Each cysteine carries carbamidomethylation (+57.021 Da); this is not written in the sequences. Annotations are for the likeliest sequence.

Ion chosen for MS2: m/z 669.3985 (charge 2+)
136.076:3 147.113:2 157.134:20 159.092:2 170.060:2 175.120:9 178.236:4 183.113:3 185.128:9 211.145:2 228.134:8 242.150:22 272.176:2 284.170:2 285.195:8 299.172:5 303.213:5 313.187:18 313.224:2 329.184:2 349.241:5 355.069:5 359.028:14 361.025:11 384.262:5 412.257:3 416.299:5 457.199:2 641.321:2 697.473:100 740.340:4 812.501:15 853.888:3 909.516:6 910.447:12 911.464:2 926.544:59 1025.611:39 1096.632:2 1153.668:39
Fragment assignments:
697.47	y6
926.54	y8
1025.61	y9
1153.67	y11
242.15	b3
157.13	a2
313.19	b4
812.50	y7
175.12	y1
185.13	b2
285.20	a4
228.13	int(GAV)
909.52	y8-NH3
416.30	y3
384.26	a5
349.24	y6++
303.21	y2
412.26	b5
641.32	b7
Peptide: ALGAVNDPALLKR
Estimated probability: 99%
Runners-up: none
PTMs: none; Elemental formula: C59H104N18O17; Error: -0.2 ppm; Intensity explained: 81%; Bonds covered: 9 of 12; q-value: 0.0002; Source protein: Aminopeptidase (LOC113501529, A0A7E5WDK4); Protein's organism: Trichoplusia ni; Neutral mass: 1336.782 Da; Stretches of unproven order: A1-L2, P8-L10

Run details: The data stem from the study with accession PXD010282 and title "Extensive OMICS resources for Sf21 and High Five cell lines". Species in the dataset: Spodoptera frugiperda and Trichoplusia ni. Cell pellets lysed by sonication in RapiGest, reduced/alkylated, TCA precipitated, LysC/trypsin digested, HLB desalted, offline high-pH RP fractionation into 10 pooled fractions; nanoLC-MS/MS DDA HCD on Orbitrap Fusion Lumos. The sample: strain: High Five; material: cells; extract: tryptic peptides, high pH reversed-phase prefractionated; method: MaxQuant Andromeda peak list, HCD FTMS. Proteins were cut into peptides with trypsin. Fragment peaks have been charge-reduced to 1+ wherever their charge could be determined.